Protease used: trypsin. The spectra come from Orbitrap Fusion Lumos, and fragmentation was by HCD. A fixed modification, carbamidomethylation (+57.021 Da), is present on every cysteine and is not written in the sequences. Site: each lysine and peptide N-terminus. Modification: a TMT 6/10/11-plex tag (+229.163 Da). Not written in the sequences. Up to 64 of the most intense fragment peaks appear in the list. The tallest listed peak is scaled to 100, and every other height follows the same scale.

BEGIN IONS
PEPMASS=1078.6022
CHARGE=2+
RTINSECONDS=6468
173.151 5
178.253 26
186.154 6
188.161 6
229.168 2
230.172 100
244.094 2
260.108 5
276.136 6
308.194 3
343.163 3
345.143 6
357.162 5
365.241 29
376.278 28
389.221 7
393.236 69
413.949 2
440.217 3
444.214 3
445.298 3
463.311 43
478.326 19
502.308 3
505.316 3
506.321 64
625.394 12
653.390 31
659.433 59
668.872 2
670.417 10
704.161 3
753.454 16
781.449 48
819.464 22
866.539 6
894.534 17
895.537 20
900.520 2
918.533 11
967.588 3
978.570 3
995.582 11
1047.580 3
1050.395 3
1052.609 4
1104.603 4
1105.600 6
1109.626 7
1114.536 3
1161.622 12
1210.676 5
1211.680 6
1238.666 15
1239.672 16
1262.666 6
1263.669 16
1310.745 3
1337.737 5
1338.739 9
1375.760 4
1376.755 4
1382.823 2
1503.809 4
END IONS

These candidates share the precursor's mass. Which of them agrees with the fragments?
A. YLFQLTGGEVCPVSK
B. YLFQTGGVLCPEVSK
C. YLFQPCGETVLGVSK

Option A: YLFQLTGGEVCPVSK. Per candidate, the matched b and y ions number 21 for A, 8 for B and 8 for C.

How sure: 99%
Ion assignments:
230.172	cleaved tag
244.094	internal GGE
260.108	internal VC
276.136	internal FQ
343.163	internal GGEV
345.143	internal TGGE
357.162	internal VCP
365.241	a1
376.278	y1
389.221	internal LFQ
393.236	b1
445.298	y2-18
463.311	y2
478.326	a2
502.308	internal LFQL
506.321	b2
625.394	a3
653.390	b3
659.433	y4
753.454	a4
781.449	b4
819.464	y5
866.539	a5
894.534	b5
900.520	y6-18
918.533	y6
967.588	a6
995.582	b6
1047.580	y7
1052.609	b7
1104.603	y8
1109.626	b8
1161.622	y9
1210.676	a9
1211.680	a9 M+1
1238.666	b9
1239.672	b9 M+1
1262.666	y10
1337.737	b10
1375.760	y11
1376.755	y11 M+1
1503.809	y12